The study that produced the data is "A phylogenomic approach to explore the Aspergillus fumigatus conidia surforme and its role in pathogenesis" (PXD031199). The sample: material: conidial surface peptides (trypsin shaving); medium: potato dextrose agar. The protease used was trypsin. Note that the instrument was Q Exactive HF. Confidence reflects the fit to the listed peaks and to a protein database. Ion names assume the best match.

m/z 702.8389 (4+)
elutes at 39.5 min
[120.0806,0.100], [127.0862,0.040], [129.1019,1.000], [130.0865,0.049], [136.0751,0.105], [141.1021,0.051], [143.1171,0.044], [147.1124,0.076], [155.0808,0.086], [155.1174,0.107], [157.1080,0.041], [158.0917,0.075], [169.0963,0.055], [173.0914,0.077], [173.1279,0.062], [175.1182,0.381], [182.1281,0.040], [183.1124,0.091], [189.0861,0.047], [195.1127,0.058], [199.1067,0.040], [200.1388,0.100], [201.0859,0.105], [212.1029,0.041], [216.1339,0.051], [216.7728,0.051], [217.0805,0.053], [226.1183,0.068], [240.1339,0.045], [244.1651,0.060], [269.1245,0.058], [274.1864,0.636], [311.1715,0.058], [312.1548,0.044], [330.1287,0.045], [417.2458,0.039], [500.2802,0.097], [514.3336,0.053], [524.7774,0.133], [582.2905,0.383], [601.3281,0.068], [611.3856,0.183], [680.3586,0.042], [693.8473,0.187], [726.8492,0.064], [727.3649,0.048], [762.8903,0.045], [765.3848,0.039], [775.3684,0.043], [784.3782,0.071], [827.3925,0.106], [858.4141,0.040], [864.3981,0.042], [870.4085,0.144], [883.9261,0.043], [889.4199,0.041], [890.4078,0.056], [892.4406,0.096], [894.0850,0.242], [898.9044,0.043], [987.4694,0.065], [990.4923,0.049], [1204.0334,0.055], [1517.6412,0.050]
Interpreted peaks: 175.1182 [y1 +R], 274.1864 [y2 +V], 500.2802 [y4 +PE], 601.3281 [y5 +T], 892.4406 [y7 +QY], 524.7774 [y8++ +R], 582.2905 [y9++ +D], 898.9044 [y16++], 784.3782 [y21+++], 827.3925 [y22+++ +E], 870.4085 [y23+++ +E], 894.0850 [y24+++ +A], 200.1388 [b2 +KA], 157.1080 [y1-H2O], 158.0917 [y1-NH3], 182.1281 [b2-H2O], 183.1124 [b2-NH3], 311.1715 [b3-H2O], 312.1548 [b3-NH3], 173.0914 [int(AE-CO)], 189.0861 [int(SE-CO)], 199.1067 [int(TP)], 201.0859 [int(AE)], 217.0805 [int(SE)], 330.1287 [int(AEE)], 136.0751 [immonium Y]
Rank 1: KAEEAVVERAGSESSDDRQYTPEVR (confidence 99%)
Mods: none
Molecular formula: C115H186N36O46
Monoisotopic mass: 2807.3322 Da
Share of listed intensity explained: 50%
Bonds covered: 12 of 24
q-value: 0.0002
Measured neutral mass: 2807.326 Da